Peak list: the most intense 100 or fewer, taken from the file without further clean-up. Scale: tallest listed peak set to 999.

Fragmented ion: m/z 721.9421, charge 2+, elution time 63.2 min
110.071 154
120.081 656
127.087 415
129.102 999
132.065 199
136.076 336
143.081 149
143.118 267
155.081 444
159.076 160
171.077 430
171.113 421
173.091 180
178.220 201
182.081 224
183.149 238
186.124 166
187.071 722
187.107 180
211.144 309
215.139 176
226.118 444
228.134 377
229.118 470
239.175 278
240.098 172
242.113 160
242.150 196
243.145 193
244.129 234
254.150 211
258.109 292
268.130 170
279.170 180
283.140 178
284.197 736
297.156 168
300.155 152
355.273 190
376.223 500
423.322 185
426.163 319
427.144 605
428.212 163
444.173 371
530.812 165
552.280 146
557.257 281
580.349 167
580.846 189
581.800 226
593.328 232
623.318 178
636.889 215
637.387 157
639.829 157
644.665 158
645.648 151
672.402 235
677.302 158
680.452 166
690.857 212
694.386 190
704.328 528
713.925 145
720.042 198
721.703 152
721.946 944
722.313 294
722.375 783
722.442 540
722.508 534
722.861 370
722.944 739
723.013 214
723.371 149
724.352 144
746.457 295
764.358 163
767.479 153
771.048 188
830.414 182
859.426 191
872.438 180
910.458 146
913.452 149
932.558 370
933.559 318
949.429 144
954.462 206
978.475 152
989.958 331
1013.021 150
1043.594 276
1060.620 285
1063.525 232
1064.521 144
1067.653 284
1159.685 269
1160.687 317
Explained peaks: immonium F (120.081); a2 (143.118); b2 (171.113); y2 (279.170); b3 (284.197); y3 (376.223); y9(2+) (530.812); y10(2+) (580.349); y10(2+) isotope (580.846); y11(2+) (636.889); y11(2+) isotope (637.387); y12(2+) (672.402); y6 (746.457); y8 (932.558); y8 isotope (933.559); y9-NH3 (1043.594); y9 (1060.620); b10 (1067.653); y10 (1159.685); y10 isotope (1160.687)
Top candidate: VAIVQSVKNKPLF
Estimated confidence: 99%
Not ruled out: -
PTMs: none; Theoretical neutral mass: 1441.8657 Da; Error: +2.7 ppm; Share of listed intensity explained: 22%; Protein: Annexin A6 (ANXA6, P08133); Residues: 591-603; Stretches of unproven order: S6-V7, K8-K10, L12-F13

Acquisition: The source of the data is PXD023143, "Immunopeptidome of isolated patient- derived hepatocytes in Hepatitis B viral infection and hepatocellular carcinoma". The origin of the sample is Homo sapiens. The peptides were not produced by a protease digestion step. Mass spectrometer: Orbitrap Fusion Lumos. Fragmentation method: HCD.